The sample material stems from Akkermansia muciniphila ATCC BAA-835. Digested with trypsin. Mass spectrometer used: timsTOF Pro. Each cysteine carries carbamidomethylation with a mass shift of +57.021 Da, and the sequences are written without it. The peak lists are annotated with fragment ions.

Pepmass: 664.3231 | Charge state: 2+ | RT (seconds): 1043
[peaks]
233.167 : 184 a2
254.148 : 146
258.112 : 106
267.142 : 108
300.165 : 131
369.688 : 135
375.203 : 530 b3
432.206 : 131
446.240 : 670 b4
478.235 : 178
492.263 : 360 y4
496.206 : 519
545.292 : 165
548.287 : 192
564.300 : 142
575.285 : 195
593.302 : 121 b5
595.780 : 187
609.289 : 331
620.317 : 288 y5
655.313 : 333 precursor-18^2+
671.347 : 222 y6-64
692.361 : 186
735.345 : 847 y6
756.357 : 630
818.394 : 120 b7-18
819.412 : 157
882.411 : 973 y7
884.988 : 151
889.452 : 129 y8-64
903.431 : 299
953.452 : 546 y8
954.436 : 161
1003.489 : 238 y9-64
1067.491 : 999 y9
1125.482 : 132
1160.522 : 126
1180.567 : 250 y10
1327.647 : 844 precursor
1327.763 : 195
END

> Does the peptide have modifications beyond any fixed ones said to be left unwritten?
Yes: oxidation on M9.

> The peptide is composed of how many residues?
The peptide has 11 residues.

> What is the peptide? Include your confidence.
FLNAFDQAM[Oxidation]VR, probability 99%

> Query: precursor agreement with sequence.
theoretical_mz=664.3268; error=-5.6 ppm.

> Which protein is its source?
1,4-alpha-glucan branching enzyme (Amuc_1751, B2UML3), residues 552 to 562.